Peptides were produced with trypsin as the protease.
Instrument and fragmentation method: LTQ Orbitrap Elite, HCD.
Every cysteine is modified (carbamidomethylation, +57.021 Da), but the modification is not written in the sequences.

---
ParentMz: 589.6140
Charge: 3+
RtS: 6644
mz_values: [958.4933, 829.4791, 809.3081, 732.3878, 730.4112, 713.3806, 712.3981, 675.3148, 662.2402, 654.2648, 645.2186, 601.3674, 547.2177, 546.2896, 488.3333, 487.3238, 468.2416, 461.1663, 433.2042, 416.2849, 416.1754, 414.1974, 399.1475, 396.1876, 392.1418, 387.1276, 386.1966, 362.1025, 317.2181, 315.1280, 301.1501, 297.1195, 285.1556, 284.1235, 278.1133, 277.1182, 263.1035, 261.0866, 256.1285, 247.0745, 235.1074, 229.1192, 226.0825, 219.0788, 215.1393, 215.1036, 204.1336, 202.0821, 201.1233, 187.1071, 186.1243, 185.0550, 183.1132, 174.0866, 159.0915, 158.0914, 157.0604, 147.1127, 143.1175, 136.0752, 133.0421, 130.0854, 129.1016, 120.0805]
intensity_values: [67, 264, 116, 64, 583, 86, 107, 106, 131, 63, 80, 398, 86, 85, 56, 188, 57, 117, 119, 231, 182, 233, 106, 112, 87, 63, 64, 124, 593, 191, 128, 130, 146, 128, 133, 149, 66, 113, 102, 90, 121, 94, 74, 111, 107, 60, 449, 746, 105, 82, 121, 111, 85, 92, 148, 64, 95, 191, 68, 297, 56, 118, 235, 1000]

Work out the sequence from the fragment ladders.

The neutral mass is 1765.820 Da for the 3+ precursor at m/z 589.6140.

y ions read from the C-terminal end; the starting point is water plus a proton (19.018):
y1 147.1127: +128.0949 = K
y2 204.1336: +57.0209 = G
y3 317.2181: +113.0845 = L/I
y4 416.2849: +99.0668 = V
y5 487.3238: +71.0389 = A
y6 601.3674: +114.0436 = N
y7 730.4112: +129.0438 = E
y8 829.4791: +99.0679 = V
The gap from the last y ion to the whole peptide (MH+) is 937.35, which corresponds to an open gap

From a start of one proton (1.007), the b ions read from the N-terminal end:
b2 202.0821: +201.0748 = tentatively N + S, order unknown
b3 301.1501: +99.0680 = V
b4 416.1754: +115.0253 = D
b5 547.2177: +131.0423 = M
b6 662.2402: +115.0225 = D
b7 809.3081: +147.0679 = F

The complement of y 829.4791 lies 129.05 from b 809.3081: E

Reading, N- to C-terminus: {201.0748}VDMDFEVENAVLGK (unresolved stretches are given as masses). Leu and Ile weigh the same, so both are written L.

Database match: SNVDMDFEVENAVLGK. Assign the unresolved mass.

- SN: calculated 201.075, observed 201.0748
The whole peptide comes to 1765.819 Da, against 1765.820 measured.

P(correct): 99%
Explained peaks:
120.08,imm F
202.08,b2+
317.22,y3+
730.41,y7+
204.13,y2+
601.37,y6+
829.48,y8+
129.10,y1-H2O+
414.20,int VENA
416.28,y4+
315.13,int ENA
147.11,y1+
487.32,y5+
416.18,b4+
277.12,int FE
285.16,int NAV
662.24,b6+
297.12,int ENA-H2O
284.12,b3-NH3+
301.15,b3+
362.10,int DMD
235.11,int DF-CO
186.12,y2-H2O+
130.09,y1-NH3+
461.17,int VDMD
809.31,b7+
185.06,b2-NH3+
219.08,int DM-CO
712.40,y7-H2O+
399.15,b4-NH3+
201.12,int EV-CO
229.12,int EV
174.09,a2+
247.07,int DM
392.14,int DFE
713.38,y7-NH3+
547.22,b5+
187.11,y2-NH3+
645.22,b6-NH3+
263.10,int DF
215.10,int VD